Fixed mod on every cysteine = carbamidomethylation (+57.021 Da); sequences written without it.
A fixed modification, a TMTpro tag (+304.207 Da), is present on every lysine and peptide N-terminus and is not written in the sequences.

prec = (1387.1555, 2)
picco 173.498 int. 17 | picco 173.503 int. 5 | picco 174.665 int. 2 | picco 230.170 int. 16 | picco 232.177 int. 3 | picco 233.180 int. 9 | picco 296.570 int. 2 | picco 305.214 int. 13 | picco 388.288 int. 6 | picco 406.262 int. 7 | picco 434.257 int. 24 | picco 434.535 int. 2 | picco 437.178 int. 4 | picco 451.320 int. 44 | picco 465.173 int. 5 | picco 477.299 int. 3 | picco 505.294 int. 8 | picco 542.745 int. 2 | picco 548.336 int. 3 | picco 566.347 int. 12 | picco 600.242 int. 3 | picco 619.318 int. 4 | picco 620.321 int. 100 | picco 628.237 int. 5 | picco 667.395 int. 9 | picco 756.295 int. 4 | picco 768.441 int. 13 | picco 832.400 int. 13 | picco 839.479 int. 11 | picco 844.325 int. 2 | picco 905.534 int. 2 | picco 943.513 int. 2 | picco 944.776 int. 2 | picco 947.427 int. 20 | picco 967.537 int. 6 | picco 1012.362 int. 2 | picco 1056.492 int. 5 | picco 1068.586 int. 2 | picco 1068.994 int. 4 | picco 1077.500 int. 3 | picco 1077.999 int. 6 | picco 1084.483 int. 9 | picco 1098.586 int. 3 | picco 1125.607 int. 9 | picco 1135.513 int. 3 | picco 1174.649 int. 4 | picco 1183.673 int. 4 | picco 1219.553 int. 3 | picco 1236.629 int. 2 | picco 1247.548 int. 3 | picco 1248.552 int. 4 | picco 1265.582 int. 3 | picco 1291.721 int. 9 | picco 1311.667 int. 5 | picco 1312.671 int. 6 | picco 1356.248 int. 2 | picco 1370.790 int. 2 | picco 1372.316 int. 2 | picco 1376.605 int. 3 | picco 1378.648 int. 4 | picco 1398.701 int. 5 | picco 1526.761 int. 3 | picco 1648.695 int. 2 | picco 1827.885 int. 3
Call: EADPDDHYQSGEGTQATTDK (confidence 99%)
Modified residues: only the fixed ones
Molecular formula: C103[13C]14H179N27[15N]4O46
Precursor error: -0.3 ppm
Intensity explained: 75%
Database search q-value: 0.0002
Protein match: Inositol 1,4,5-trisphosphate-gated calcium channel ITPR1 (Itpr1, P29994)
Residues: 1933-1952
Precursor neutral mass: 2772.296 Da
Order not fixed by the main ion series: P4-D5, G11-E12
Ion assignments:
- 305.21: tag ion
- 406.26: a1
- 434.26: b1
- 451.32: y1
- 465.17: int. PDDH
- 477.30: a2
- 505.29: b2
- 548.34: y2-H2O
- 566.35: y2
- 620.32: b3
- 628.24: int. PDDHY
- 667.40: y3
- 756.30: int. PDDHYQ
- 768.44: y4
- 832.40: b5
- 839.48: y5
- 947.43: b6
- 967.54: y6
- 1056.49: a7
- 1068.59: y7
- 1068.99: y17-NH3^2+
- 1077.50: y17^2+
- 1078.00: y17^2+ M+1
- 1084.48: b7
- 1125.61: y8
- 1219.55: a8
- 1236.63: y9-H2O
- 1247.55: b8
- 1248.55: b8 M+1
- 1311.67: y10
- 1312.67: y10 M+1
- 1378.65: p-NH3^2+
- 1398.70: y11
- 1526.76: y12
- 1648.70: b12

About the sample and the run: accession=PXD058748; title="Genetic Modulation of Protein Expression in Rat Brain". organism=Rattus norvegicus. Conditions of this sample: material: whole brain. Digested with trypsin. Mass spectrometer Orbitrap Fusion, fragmentation HCD.